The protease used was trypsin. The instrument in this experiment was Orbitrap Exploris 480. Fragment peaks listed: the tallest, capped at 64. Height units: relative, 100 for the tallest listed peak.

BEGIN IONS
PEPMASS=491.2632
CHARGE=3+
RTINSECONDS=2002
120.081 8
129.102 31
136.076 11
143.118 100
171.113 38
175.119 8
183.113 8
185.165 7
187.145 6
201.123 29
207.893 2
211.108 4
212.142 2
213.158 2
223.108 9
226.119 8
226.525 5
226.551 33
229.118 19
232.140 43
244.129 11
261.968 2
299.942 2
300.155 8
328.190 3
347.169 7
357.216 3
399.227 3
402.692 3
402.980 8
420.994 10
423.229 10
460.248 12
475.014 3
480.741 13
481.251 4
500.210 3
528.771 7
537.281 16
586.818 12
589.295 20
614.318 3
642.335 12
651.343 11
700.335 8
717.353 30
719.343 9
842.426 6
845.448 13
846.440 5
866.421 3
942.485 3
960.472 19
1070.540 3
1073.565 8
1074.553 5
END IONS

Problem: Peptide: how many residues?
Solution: Residues: 13.

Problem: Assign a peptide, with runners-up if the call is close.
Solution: AVEVLDKQELDGR
Chance of being right: 99%

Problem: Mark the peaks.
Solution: 143.118 = a2; 171.113 = b2; 175.119 = y1; 201.123 = internal VE-CO; 211.108 = internal VE-H2O; 229.118 = internal VE; 232.140 = y2; 244.129 = internal DK; 300.155 = b3; 347.169 = y3; 357.216 = internal LDK; 399.227 = b4; 423.229 = y7++; 460.248 = y4; 480.741 = y8++; 528.771 = y9-NH3++; 537.281 = y9++; 586.818 = y10++; 589.295 = y5; 642.335 = y11-H2O++; 651.343 = y11++; 700.335 = y6-NH3; 717.353 = y6; 845.448 = y7; 960.472 = y8; 1073.565 = y9

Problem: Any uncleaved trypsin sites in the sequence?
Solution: Missed cleavage count: 1; located after K7.

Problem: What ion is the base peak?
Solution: Ion: a2. m/z: 143.118. Corresponds to the first 2 residues (AV), charge 1+, minus CO.